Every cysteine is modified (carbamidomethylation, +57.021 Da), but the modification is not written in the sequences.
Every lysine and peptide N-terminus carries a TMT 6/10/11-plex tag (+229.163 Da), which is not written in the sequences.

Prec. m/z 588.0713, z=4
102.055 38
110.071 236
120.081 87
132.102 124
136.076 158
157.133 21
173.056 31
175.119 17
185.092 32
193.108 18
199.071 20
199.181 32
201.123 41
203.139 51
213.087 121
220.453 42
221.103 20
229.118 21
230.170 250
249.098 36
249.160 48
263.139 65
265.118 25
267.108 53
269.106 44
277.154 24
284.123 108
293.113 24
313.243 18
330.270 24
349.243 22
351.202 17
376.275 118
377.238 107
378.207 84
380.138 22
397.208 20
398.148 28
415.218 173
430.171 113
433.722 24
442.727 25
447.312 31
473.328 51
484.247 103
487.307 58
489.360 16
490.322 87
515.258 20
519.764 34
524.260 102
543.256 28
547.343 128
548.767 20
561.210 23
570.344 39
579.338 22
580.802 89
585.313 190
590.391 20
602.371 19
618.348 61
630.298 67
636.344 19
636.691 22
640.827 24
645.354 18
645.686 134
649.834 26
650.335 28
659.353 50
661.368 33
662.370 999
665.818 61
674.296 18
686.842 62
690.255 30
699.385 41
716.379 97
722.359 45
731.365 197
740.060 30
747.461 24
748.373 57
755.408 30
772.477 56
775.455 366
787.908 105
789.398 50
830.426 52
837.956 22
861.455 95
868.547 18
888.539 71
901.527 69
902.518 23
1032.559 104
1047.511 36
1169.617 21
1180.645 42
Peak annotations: b4 = 662.370 | b5 = 775.455 | whole tag = 230.170 | H immonium = 110.071 | y10(2+) = 731.365 | y8(2+) = 585.313 | y4 = 415.218 | Y immonium = 136.076 | b12(3+) = 645.686 | b3 = 547.343 | y1 = 132.102 | PD internal = 213.087 | YEH internal = 430.171 | PDA internal = 284.123 | b1 = 377.238 | y11(2+) = 787.908 | y7 = 1032.559 | b14(3+) = 716.379 | b2 = 490.322 | F immonium = 120.081 | b6 = 888.539 | y6 = 901.527 | MEK internal = 618.348 | EK internal = 487.307 | y5 = 772.477 | EH internal = 267.108 | y2 = 203.139 | b9(2+) = 659.353 | b11(2+) = 789.398 | IY-CO internal = 249.160 | y10-H2O(2+) = 722.359 | HM internal = 269.106 | b8 = 1180.645 | DI-CO internal = 201.123 | EKPD internal = 699.385 | KPD internal = 570.344 | E immonium = 102.055 | EH-H2O internal = 249.098 | PD-CO internal = 185.092 | GD internal = 173.056 | b15(3+) = 740.060 | HMEK internal = 755.408 | IYEH internal = 543.256 | EHM internal = 398.148 | y9(2+)+i = 650.335 | y9(2+) = 649.834 | YE-CO internal = 265.118 | YE internal = 293.113 | IY internal = 277.154 | y9-H2O(2+) = 640.827 | a5 = 747.461 | YEHM internal = 561.210 | a1 = 349.243 | EHM-H2O internal = 380.138 | y8 = 1169.617 | DI internal = 229.118 | y4-H2O = 397.208
Best candidate: FLGDIIYEHMEKPDAI
Certainty: 99%
Modified residues: only the fixed ones
Share of listed intensity explained: 76%
Cleavages seen: 14 of 15

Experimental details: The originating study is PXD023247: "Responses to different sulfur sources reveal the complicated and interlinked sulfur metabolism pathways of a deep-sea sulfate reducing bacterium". Species: Oceanidesulfovibrio marinus. The sample: run type: fraction series; strain: CS1; material: cells. Proteolysis: trypsin. Spectra from Q Exactive Plus, fragmentation method HCD.